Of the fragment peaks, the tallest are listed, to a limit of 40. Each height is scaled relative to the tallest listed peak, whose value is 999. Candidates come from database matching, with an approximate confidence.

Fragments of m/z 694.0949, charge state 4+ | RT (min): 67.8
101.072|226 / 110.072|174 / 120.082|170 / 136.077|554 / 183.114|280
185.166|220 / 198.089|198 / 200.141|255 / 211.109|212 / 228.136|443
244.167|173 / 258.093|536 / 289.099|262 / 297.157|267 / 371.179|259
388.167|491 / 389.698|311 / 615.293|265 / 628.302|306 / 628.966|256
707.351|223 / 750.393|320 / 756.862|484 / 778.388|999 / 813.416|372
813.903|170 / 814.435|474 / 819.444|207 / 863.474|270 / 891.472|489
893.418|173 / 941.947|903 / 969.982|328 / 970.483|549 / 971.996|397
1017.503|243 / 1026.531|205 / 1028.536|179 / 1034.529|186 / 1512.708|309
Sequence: GRTTYQALPC(cam)LPSMYGYPNRNWK - 0.90
Calculated monoisotopic mass: 2772.3265 Da
Protein: Coatomer subunit alpha (COPA, P53621)
Location: 966-988
Organism: Homo sapiens
Order taken from the database: G1-Q6, C10-L11, P12-Y15, G16-Y17, P18-K23
Ion assignments: 814.435 is y6 | 1034.529 is y8 | 1512.708 is y12 | 756.862 is y12(2+) | 893.418 is y14(2+) | 941.947 is y15(2+) | 628.302 is y15(3+) | 707.351 is b6 | 778.388 is b7 | 389.698 is b7(2+) | 891.472 is b8 | 1017.503 is y8-17 | 750.393 is a7 | 863.474 is a8 | 258.093 is int(PC(cam)) | 371.179 is int(LPC(cam)) | 101.072 is imm Q | 136.077 is imm Y

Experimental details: The sample was prepared from Homo sapiens. Sample details: extract: whole proteome; method: triplex SILAC (light/medium/heavy), basic reversed-phase fractionation, Q Exactive; silac mix: light DMSO, medium lenalidomide 1 uM, heavy lenalidomide 10 uM; fraction: 24. Proteins were digested with trypsin. Fragmentation was done with HCD.